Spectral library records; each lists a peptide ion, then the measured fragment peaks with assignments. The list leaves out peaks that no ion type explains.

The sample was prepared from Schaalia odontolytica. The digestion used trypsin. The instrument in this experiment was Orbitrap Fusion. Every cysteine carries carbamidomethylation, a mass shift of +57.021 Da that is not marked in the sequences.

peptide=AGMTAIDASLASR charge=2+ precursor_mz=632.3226
175.119 114 y1
414.179 107 b5-H2O
432.191 80 b5
533.306 119 y5
604.341 336 y6
701.356 183 y7-H2O
719.368 999 y7
832.452 959 y8
903.489 727 y9
1004.539 481 y10
Assignment confidence: 99%

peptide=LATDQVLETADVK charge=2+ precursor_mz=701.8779
147.113 76 y1
157.133 141 a2
185.128 179 b2
213.159 56 internal-VL
243.133 54 internal-LE
246.181 148 y2
286.176 55 b3
345.139 117 internal-TDQ
432.243 58 y4
444.208 61 internal-TDQV
533.292 197 y5
610.320 84 b6-H2O
662.336 348 y6
775.419 999 y7
874.488 580 y8
1002.546 259 y9
1117.573 384 y10
1218.620 467 y11
1271.652 103 y12-H2O
Assignment confidence: 99%